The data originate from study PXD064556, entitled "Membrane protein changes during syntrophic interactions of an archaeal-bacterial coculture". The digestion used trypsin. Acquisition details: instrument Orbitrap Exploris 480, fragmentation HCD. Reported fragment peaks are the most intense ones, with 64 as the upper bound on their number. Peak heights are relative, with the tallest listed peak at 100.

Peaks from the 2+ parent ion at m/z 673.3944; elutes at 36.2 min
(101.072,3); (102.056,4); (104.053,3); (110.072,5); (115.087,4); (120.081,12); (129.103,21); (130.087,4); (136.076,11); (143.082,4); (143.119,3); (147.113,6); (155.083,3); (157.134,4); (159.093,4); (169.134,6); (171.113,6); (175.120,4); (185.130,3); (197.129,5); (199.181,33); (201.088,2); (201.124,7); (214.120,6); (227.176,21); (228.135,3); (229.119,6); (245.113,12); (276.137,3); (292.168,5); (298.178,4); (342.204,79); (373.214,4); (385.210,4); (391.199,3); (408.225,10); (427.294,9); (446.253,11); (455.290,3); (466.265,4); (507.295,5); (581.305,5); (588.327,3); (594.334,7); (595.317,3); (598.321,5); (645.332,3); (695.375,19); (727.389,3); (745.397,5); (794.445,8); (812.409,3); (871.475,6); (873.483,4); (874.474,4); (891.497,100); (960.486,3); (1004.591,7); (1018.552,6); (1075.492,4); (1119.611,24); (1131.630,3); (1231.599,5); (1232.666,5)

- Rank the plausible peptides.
  LLDLPVTSVNFK - 99%

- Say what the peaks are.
  147.113 [y1 +K], 408.225 [y3 +NF], 507.295 [y4 +V], 695.375 [y6 +TS], 794.445 [y7 +V], 891.497 [y8 +P], 446.253 [y8++], 1004.591 [y9 +L], 1119.611 [y10 +D], 227.176 [b2 +LL], 342.204 [b3 +D], 455.290 [b4 +L], 129.103 [y1-H2O], 130.087 [y1-NH3], 391.199 [y3-NH3], 873.483 [y8-H2O], 874.474 [y8-NH3], 199.181 [a2], 427.294 [a4], 169.134 [int. PV-CO], 197.129 [int. PV], 201.124 [int. VT], 214.120 [int. VN], 229.119 [int. LD], 298.178 [int. PVT], 385.210 [int. PVTS], 598.321 [int. PVTSVN], 120.081 [imm(F)]

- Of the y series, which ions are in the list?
  y1, y3, y4, y6, y7, y8, y9 and y10.